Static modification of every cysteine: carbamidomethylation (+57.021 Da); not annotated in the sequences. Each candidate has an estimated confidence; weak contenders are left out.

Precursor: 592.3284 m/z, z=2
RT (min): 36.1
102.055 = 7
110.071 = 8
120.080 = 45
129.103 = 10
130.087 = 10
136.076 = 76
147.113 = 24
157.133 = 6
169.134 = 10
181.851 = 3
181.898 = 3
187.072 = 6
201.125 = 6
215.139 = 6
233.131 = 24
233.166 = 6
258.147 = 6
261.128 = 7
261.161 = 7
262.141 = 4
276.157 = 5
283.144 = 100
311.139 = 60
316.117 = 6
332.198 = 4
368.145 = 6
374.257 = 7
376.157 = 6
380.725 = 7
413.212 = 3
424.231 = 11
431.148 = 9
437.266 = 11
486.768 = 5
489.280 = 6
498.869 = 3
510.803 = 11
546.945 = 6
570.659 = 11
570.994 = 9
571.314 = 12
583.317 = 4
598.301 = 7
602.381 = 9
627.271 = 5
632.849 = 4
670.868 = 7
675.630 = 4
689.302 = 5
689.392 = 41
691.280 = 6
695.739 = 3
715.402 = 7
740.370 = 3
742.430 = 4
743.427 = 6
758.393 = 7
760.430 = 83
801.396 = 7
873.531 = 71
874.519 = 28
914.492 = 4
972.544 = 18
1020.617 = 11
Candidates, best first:
  YFLASLDRAK: near certain
Formula: C55H86N14O15
Calculated monoisotopic mass: 1182.6397 Da
Matched intensity: 68%
Backbone bonds with an ion: 8 of 9
From protein: RNA polymerase-associated protein CTR9 homolog (CTR9, Q6PD62)
Position in protein: 473-482
Protein's organism: Homo sapiens
Measured neutral mass: 1182.642 Da
Residues whose order the peaks leave open: R8-A9
Peak labels: 283.144 (a(2)), 760.430 (y(7)), 136.076 (immonium Y), 873.531 (y(8)), 311.139 (b(2)), 120.080 (immonium F), 689.392 (y(6)), 147.113 (y(1)), 424.231 (b(3)), 510.803 (y(9)²⁺), 437.266 (y(8)²⁺), 130.087 (y(1)-NH3), 129.103 (y(1)-H2O), 602.381 (y(5)), 374.257 (y(3)), 261.161 (internal-FL), 380.725 (y(7)²⁺), 489.280 (y(4)), 743.427 (y(7)-NH3), 201.125 (y(2)-NH3), 233.166 (internal-FL-CO), 332.198 (internal-FLA), 742.430 (y(7)-H2O), 583.317 (p-H2O²⁺)

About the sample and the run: Species of origin: Homo sapiens. The protease used was trypsin. Note that fragmentation was by HCD.